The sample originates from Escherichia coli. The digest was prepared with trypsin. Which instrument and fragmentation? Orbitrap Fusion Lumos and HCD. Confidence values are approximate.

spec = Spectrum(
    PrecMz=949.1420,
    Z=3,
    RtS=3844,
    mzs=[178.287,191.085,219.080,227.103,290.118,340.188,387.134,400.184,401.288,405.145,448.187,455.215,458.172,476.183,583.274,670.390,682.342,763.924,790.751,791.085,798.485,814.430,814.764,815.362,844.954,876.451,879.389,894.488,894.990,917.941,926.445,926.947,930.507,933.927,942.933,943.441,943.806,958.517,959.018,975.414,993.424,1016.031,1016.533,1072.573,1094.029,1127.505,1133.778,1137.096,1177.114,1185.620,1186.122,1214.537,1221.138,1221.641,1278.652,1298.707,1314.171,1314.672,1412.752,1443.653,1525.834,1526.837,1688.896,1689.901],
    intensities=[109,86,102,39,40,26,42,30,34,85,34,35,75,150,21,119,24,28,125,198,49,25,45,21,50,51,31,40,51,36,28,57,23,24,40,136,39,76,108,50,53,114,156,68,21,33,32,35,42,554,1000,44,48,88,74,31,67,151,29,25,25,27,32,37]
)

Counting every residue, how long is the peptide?
Its length is 27 residues.

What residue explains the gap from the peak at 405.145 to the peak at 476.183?
The observed gap, 71.038, agrees with the residue mass of alanine (A), 71.037.

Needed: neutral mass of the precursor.
2844.404 Da; that is (m/z − 1.00728) times 3.

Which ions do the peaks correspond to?
401.288 y_3
670.390 y_6
798.485 y_7
1298.707 y_12
1412.752 y_13
1525.834 y_14
1688.896 y_15
844.954 y_15²⁺
894.488 y_16²⁺
958.517 y_18²⁺
1016.031 y_19²⁺
1072.573 y_20²⁺
1137.096 y_21²⁺
1185.620 y_22²⁺
1221.138 y_23²⁺
1278.652 y_24²⁺
1314.171 y_25²⁺
876.451 y_25³⁺
219.080 b_2
290.118 b_3
405.145 b_4
476.183 b_5
815.362 b_8
1177.114 y_22-NH3²⁺
387.134 b_4-H2O
458.172 b_5-H2O
191.085 a_2
448.187 a_5
227.103 int(PE)
340.188 int(PEI)
455.215 int(PEID)
583.274 int(PEIDGA)
894.990 y_16²⁺ iso1
959.018 y_18²⁺ iso1
1016.533 y_19²⁺ iso1
1186.122 y_22²⁺ iso1
1221.641 y_23²⁺ iso1
1314.672 y_25²⁺ iso1
1526.837 y_14 iso1
1689.901 y_15 iso1

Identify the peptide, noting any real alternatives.
1. SMADAPEIDGAVYLNGETNVKPGDILR (very strong)